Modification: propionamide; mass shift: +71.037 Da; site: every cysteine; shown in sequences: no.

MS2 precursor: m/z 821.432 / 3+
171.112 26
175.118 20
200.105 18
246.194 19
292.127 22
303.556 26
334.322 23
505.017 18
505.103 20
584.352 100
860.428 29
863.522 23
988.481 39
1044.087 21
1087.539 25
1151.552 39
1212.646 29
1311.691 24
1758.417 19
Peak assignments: {"y1+": 175.118, "y5+": 584.352, "y7+": 860.428, "y8+": 988.481, "y9+": 1151.552, "b8+": 863.522, "b11+": 1212.646, "int(YQ)": 292.127}
Interpretation: LKPNPSLIFSDVYQEM[+15.9949]PAQLR, 90%
PTMs: oxidation on M16; Calculated mass: 2461.2675 Da; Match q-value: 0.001; Measured neutral mass: 2461.274 Da

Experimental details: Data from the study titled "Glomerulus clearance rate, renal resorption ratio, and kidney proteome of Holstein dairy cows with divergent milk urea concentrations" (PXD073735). Sample species: Bos taurus. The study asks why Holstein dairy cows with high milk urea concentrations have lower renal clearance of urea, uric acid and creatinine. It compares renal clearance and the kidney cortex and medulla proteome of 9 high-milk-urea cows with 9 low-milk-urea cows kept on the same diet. Sample details: strain: German Holstein; material: kidney cortex and medulla; medium: total mixed ration, 15% crude protein. The proteins underwent trypsin digestion. The peptides were measured on Q Exactive HF.